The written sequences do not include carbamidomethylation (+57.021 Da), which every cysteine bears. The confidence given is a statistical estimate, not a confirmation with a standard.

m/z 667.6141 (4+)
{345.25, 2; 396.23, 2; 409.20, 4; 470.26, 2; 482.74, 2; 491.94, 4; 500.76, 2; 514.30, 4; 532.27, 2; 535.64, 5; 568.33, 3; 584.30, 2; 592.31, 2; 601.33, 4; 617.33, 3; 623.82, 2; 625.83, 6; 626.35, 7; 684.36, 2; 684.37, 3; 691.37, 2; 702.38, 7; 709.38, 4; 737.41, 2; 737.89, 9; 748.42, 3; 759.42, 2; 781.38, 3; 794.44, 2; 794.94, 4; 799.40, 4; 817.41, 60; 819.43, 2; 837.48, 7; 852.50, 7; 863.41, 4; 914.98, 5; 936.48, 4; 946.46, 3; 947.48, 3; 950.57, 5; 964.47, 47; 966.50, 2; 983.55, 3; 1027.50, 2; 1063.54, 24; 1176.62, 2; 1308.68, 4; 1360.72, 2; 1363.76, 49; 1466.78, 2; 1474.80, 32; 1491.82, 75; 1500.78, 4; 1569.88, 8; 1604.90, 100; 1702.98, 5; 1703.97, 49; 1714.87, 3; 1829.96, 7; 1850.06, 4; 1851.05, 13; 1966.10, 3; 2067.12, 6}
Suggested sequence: KAVNTSTDFVIQLDNAIKNSYVVK - very high, 99%
Elemental formula: C119H195N31O38
Calculated mass: 2666.4279 Da
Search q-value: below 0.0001
Identified fragments:
m/z 345.25: y3
m/z 709.38: y6
m/z 837.48: y7
m/z 950.57: y8
m/z 568.33: y10²⁺
m/z 625.83: y11²⁺
m/z 1363.76: y12
m/z 1491.82: y13
m/z 1604.90: y14
m/z 535.64: y14³⁺
m/z 1703.97: y15
m/z 852.50: y15²⁺
m/z 1851.05: y16
m/z 983.55: y17²⁺
m/z 2067.12: y18
m/z 514.30: b5
m/z 601.33: b6
m/z 702.38: b7
m/z 817.41: b8
m/z 409.20: b8²⁺
m/z 964.47: b9
m/z 482.74: b9²⁺
m/z 1063.54: b10
m/z 532.27: b10²⁺
m/z 1176.62: b11
m/z 691.37: y6-H2O
m/z 617.33: y11-NH3²⁺
m/z 1474.80: y13-NH3
m/z 737.41: y13-H2O²⁺
m/z 737.89: y13-NH3²⁺
m/z 794.44: y14-NH3²⁺
m/z 396.23: b4-NH3
m/z 584.30: b6-NH3
m/z 684.37: b7-H2O
m/z 799.40: b8-H2O
m/z 946.46: b9-H2O
m/z 936.48: a9
m/z 470.26: internal-IQLD
m/z 794.94: y14-NH3²⁺ 13C

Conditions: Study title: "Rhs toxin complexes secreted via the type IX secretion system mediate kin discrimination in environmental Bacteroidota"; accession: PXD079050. The sample originates from Chryseobacterium nematophagum. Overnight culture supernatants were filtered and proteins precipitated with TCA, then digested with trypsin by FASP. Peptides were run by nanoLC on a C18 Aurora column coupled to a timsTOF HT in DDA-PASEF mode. The sample: material: culture supernatant (secreted proteins); genotype: wild type; time: overnight culture; extract: TCA precipitation. Proteins were proteolysed with trypsin. Measured on timsTOF HT.